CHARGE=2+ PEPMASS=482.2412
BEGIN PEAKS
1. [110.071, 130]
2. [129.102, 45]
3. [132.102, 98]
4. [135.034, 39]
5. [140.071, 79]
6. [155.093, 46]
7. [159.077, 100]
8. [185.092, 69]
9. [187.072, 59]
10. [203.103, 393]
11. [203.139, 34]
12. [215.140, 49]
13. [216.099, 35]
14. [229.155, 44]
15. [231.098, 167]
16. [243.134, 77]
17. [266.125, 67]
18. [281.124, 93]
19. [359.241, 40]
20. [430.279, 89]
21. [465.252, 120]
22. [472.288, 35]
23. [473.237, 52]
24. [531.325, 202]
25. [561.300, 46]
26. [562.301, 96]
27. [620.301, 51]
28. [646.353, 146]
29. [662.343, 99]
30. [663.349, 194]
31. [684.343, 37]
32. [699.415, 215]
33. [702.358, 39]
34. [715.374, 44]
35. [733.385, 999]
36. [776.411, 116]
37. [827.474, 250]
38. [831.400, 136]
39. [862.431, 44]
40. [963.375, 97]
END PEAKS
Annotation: 132.102: y1 +L; 359.241: y3 +AR; 430.279: y4 +A; 531.325: y5 +T; 646.353: y6 +D; 733.385: y7 +S; 862.431: y8 +E; 231.098: b2 +TE; 715.374: y7-H2O; 203.103: a2; 473.237: precursor-H2O^2
Best candidate: TESDTAARL - 99%
Modified residues: none | Molecular formula: C38H66N12O17 | Monoisotopic mass: 962.4669 Da | Precursor mass error: +1.0 ppm | Explained intensity: 48% | Bond coverage: 7 of 8 | Source protein: Rho-associated protein kinase 2 (ROCK2, O75116) | Protein positions: 573-581 | Taxon: Homo sapiens | Precursor neutral mass: 962.468 Da | Order not shown by the fragments: A7-R8

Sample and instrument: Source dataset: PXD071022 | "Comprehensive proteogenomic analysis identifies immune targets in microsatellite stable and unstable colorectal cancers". Sample species: Homo sapiens. Enzyme: none (no digestion step). The experiment used Orbitrap Ascend as its mass spectrometer.